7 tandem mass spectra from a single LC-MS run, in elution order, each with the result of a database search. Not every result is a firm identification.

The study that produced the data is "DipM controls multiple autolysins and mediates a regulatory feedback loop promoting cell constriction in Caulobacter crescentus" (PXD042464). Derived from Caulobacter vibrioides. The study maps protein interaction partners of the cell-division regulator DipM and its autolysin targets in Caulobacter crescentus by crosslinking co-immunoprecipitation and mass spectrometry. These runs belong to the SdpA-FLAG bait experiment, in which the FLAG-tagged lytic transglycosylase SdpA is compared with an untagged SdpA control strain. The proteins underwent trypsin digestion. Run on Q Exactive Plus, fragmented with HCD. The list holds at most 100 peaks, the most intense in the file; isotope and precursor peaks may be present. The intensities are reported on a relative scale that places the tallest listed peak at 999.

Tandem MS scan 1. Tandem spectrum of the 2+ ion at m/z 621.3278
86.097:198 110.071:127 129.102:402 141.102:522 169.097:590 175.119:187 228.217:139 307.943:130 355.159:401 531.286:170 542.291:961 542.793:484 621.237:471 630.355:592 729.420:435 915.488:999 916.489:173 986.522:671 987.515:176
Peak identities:
y8: 915.49
y10^2: 542.29
y9: 986.52
y5: 630.36
internal AP: 169.10
internal AP-CO: 141.10
y10^2 M+1: 542.79
y6: 729.42
internal PAGE: 355.16
y1: 175.12
y8 M+1: 916.49
y4: 531.29
ID: SAPAGEVVEQVR
ID confidence: 0.99

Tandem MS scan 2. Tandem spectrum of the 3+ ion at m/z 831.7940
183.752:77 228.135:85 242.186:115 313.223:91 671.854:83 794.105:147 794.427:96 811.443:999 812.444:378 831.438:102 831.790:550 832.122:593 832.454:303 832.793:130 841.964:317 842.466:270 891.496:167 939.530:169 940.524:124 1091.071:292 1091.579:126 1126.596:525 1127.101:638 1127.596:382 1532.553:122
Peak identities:
y8: 811.44
y22^2 M+1: 1127.10
parent^3 M+1: 832.12
parent^3: 831.79
y22^2: 1126.60
y22^2 M+2: 1127.60
y8 M+1: 812.44
b16^2: 841.96
parent^3 M+2: 832.45
y21^2: 1091.07
b16^2 M+1: 842.47
y9: 939.53
parent^3 M+3: 832.79
y21^2 M+1: 1091.58
b2: 242.19
b8-H2O: 794.43
b3: 313.22
y4-NH3^2: 228.14
ID: LKAGDEVVTAEKVDVKPGNASPLR
ID confidence: 0.60

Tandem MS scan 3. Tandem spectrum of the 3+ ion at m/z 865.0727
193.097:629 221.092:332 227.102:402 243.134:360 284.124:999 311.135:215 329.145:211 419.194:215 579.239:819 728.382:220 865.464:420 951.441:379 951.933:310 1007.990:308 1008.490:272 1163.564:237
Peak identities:
internal PEG: 284.12
y6: 579.24
b16^2: 951.44
b2: 243.13
b17^2: 1007.99
b17^2 M+1: 1008.49
b6: 728.38
ID: IEEKEVSKDELLEEDDLPEGYGG
ID confidence: 0.60

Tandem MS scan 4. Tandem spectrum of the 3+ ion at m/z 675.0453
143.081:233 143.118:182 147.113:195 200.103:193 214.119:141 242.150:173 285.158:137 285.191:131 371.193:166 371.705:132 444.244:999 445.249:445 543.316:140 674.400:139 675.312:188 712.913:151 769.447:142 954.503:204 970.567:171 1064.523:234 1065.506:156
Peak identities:
y4: 444.24
y4 M+1: 445.25
internal AA: 143.08
b10: 954.50
y1: 147.11
internal QL: 242.15
y9: 970.57
b7^2: 371.19
y15^2: 712.91
y16^2: 769.45
internal AAA: 214.12
y5: 543.32
internal AAAA: 285.16
ID: NDKQLAAAAAVADKLVPAEK
ID confidence: 0.90

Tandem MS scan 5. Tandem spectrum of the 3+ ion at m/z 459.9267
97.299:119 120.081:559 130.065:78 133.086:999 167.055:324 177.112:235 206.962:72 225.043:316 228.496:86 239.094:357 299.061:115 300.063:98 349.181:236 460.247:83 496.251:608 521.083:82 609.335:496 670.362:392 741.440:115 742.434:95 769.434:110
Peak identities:
y4: 496.25
imm(F): 120.08
y5: 609.34
b6: 670.36
y3: 349.18
a7: 741.44
b7: 769.43
ID: ARPPTFVLFSSR
ID confidence: 0.90

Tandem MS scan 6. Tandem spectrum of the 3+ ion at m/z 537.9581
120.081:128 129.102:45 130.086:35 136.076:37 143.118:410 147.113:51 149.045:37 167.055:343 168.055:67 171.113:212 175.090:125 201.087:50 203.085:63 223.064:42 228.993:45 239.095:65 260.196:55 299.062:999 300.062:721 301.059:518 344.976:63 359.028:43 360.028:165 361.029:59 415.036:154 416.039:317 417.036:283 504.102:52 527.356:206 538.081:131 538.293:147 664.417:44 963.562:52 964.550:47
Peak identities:
a2: 143.12
b2: 171.11
y5: 527.36
imm(F): 120.08
y2: 260.20
y9: 963.56
y1: 147.11
y1-H2O: 129.10
y6: 664.42
y1-NH3: 130.09
ID: AVMAEFGEIHPAVLK
ID confidence: 0.90

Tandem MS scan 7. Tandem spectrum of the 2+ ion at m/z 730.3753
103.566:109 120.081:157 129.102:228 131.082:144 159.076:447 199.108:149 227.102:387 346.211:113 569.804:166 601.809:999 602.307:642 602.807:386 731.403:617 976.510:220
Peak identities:
y12^2: 601.81
y12^2 M+1: 602.31
b2: 159.08
internal PE: 227.10
y12^2 M+2: 602.81
y1-H2O: 129.10
y10: 976.51
internal PE-CO: 199.11
a2: 131.08
y4: 346.21
ID: SAVPELM[Oxidation]DALAAAGK
ID confidence: 0.90